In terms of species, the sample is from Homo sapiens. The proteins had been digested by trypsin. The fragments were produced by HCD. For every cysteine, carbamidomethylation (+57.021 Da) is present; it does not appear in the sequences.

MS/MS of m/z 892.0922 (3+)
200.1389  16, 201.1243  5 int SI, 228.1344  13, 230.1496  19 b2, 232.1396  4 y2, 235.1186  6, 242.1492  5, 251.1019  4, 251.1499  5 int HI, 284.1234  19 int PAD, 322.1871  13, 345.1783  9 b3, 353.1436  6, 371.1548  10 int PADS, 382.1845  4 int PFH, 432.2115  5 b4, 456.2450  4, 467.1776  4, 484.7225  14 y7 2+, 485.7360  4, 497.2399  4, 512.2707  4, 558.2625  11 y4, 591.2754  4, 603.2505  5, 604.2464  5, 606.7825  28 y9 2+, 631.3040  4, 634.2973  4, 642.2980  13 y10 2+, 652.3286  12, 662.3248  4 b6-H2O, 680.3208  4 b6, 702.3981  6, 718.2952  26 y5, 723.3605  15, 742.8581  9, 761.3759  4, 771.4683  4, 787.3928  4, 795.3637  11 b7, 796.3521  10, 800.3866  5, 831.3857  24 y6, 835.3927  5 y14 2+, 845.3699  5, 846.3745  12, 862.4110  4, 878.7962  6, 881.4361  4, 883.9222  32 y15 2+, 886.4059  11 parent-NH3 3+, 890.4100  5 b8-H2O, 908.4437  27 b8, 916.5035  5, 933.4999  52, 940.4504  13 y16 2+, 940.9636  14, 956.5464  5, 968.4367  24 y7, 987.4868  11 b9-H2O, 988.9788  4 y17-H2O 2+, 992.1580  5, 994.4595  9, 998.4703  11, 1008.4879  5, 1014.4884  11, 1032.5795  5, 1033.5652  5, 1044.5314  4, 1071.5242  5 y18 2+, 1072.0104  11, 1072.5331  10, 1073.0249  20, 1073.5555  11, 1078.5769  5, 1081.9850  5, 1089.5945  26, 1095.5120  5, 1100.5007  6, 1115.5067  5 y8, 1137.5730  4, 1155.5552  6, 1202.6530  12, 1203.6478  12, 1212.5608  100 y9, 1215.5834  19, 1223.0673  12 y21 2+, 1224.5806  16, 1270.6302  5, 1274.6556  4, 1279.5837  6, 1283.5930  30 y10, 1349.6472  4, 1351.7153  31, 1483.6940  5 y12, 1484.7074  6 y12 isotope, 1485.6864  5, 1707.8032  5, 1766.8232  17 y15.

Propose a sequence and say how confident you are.
TKDSTFDLPADSIAPFHICYYGR, confident
Apparently also in the isolation window: YSESLLGVPIAYDNIK, 2+, precursor 891.47. Ions: 251.1019 (b2), 467.1776 (b4), 652.3286 (y5), 723.3605 (y6), 933.4999 (y8), 1089.5945 (y10)